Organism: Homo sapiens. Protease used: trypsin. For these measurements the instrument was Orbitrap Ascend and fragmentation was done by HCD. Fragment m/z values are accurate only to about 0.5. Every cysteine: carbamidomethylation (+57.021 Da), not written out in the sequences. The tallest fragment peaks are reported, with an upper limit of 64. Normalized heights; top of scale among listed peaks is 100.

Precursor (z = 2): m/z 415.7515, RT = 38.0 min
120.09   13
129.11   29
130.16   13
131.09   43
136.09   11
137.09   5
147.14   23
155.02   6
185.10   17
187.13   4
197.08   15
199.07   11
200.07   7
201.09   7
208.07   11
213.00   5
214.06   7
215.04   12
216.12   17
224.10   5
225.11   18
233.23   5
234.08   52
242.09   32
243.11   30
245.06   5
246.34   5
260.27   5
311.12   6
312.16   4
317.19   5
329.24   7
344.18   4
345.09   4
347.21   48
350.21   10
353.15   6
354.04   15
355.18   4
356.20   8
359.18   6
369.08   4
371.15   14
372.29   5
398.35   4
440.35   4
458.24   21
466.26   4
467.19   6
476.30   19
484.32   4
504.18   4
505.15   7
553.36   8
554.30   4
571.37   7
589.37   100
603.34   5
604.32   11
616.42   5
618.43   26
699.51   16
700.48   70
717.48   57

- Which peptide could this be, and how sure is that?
  LQLELSK
ID confidence: 0.90

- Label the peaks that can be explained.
  147.14  y1
234.08  y2
347.21  y3
476.30  y4
589.37  y5
717.48  y6
359.18  y6++
242.09  b2
484.32  b4
129.11  y1-H2O
216.12  y2-H2O
329.24  y3-H2O
458.24  y4-H2O
571.37  y5-H2O
699.51  y6-H2O
224.10  b2-H2O
225.11  b2-NH3
466.26  b4-H2O
467.19  b4-NH3

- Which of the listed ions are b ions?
  b2 and b4.

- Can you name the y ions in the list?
  y1, y2, y3, y4, y5 and y6.